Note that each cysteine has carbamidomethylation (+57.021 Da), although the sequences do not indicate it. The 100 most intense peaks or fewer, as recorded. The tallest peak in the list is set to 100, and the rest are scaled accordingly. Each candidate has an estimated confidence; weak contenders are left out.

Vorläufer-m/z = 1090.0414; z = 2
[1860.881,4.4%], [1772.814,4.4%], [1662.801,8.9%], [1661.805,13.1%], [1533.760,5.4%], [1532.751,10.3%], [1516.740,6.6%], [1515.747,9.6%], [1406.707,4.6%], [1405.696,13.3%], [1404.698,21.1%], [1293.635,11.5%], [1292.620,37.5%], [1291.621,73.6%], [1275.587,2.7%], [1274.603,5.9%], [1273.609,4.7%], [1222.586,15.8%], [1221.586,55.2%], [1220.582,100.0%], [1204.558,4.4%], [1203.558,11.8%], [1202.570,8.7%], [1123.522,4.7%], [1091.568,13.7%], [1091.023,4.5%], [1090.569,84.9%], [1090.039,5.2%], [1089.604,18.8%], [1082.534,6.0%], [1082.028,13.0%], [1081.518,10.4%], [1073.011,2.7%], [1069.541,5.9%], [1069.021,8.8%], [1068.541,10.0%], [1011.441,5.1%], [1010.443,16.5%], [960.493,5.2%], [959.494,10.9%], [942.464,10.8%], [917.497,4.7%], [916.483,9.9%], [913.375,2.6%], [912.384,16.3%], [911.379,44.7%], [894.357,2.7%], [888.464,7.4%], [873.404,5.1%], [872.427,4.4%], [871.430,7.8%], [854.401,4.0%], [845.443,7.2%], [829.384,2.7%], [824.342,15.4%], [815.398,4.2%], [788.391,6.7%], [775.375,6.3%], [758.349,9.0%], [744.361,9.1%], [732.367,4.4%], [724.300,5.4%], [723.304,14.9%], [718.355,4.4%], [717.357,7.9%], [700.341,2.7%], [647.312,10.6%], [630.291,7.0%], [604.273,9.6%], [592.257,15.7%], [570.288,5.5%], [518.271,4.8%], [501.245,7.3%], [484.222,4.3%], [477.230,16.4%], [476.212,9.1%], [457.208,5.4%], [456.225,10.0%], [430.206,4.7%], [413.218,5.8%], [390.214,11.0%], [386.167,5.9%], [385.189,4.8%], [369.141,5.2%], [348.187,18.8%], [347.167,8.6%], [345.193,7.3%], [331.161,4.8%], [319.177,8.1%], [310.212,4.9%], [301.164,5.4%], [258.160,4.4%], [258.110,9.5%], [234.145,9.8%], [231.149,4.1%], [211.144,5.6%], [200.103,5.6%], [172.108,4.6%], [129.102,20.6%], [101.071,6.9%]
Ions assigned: 234.145 is y2 +SK | 348.187 is y3 +N | 477.230 is y4 +E | 592.257 is y5 +D | 723.304 is y6 +M | 824.342 is y7 +T | 911.379 is y8 +S | 1010.443 is y9 +V | 1123.522 is y10 +L | 1220.582 is y11 +P | 1291.621 is y12 +A | 1404.698 is y13 +I | 1532.751 is y14 +Q | 1661.805 is y15 +E | 1860.881 is y17 +AQ | 172.108 is b1 +[Carbamyl]-K | 319.177 is b2 +F | 390.214 is b3 +A | 518.271 is b4 +Q | 647.312 is b5 +E | 775.375 is b6 +Q | 888.464 is b7 +I | 959.494 is b8 +A | 129.102 is y1-H2O | 331.161 is y3-NH3 | 894.357 is y8-NH3 | 1202.570 is y11-H2O | 1203.558 is y11-NH3 | 1273.609 is y12-H2O | 1274.603 is y12-NH3 | 1515.747 is y14-NH3 | 1772.814 is y16-NH3 | 301.164 is b2-H2O | 501.245 is b4-NH3 | 630.291 is b5-NH3 | 758.349 is b6-NH3 | 871.430 is b7-NH3 | 942.464 is b8-NH3 | 1081.518 is precursor-NH3²⁺ | 1090.039 is precursor²⁺ | 200.103 is internal-AQ | 211.144 is internal-PL | 258.110 is internal-QE | 310.212 is internal-PLV | 386.167 is internal-QEQ | 476.212 is internal-FAQE | 101.071 is immonium Q | 872.427 is b7-NH3 iso1 | 912.384 is y8 iso1 | 960.493 is b8 iso1 | 1011.441 is y9 iso1 | 1082.028 is precursor-NH3²⁺ iso1 | 1082.534 is precursor-NH3²⁺ iso2 | 1204.558 is y11-NH3 iso1 | 1221.586 is y11 iso1 | 1222.586 is y11 iso2 | 1292.620 is y12 iso1 | 1293.635 is y12 iso2 | 1405.696 is y13 iso1 | 1406.707 is y13 iso2 | 1516.740 is y14-NH3 iso1 | 1533.760 is y14 iso1 | 1662.801 is y15 iso1
First choice: [Carbamyl]-KFAQEQIAPLVSTMDENSK
Posterior probability: 0.99
Monoisotopic mass: 2178.0627 Da
Matched intensity: 73%
Observed mass: 2178.068 Da

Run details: The sample originates from Homo sapiens. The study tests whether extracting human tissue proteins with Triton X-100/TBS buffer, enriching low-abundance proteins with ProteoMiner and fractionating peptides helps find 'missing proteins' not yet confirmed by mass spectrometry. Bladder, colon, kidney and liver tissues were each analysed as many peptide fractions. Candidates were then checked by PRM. Conditions of this sample: material: liver tissue; method: LC-MS/MS, Q Exactive HF. Digestion: trypsin. Precursor fragmentation: HCD.